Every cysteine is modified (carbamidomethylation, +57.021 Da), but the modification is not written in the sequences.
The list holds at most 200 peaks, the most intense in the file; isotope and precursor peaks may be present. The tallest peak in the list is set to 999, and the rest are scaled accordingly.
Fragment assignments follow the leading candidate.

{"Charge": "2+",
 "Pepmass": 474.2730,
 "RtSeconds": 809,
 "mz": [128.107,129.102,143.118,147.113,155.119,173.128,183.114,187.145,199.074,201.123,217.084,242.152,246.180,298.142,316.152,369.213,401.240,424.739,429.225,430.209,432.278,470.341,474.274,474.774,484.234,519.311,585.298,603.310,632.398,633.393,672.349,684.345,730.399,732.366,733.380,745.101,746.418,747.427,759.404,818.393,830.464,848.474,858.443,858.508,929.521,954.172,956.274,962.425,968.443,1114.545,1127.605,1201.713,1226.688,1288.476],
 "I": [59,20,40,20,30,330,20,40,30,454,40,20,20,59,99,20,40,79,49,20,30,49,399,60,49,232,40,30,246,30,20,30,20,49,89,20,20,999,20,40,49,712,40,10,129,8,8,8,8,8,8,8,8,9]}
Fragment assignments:
- y1 +K, 147.113
- y2 +V, 246.180
- y4 +SV, 432.278
- y5 +S, 519.311
- y6 +I, 632.398
- y7 +D, 747.427
- y8 +T, 848.474
- y8(2+), 424.739
- b2 +VT, 201.123
- b3 +D, 316.152
- b6 +ISS, 603.310
- y1-H2O, 129.102
- y7-NH3, 730.399
- y8-H2O, 830.464
- b2-H2O, 183.114
- b3-H2O, 298.142
- b6-H2O, 585.298
- b7-H2O, 684.345
- a2, 173.128
- parent(2+), 474.274
- int(TD), 217.084
- parent(2+) M+1, 474.774
Interpretation: VTDISSVVK [0.99]
PTMs: none
Molecular formula: C41H74N10O15
Precursor error: -2.2 ppm
Explained intensity: 80%
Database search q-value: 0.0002
Observed mass: 946.531 Da
Stretches of unproven order: none

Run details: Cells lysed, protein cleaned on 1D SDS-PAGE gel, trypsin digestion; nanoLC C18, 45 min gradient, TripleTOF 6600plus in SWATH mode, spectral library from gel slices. Experimental condition: organism: Schwanniomyces etchellsii; strain: CECT 11406; material: yeast cells. The protease used was trypsin. Instrument | TripleTOF 6600+.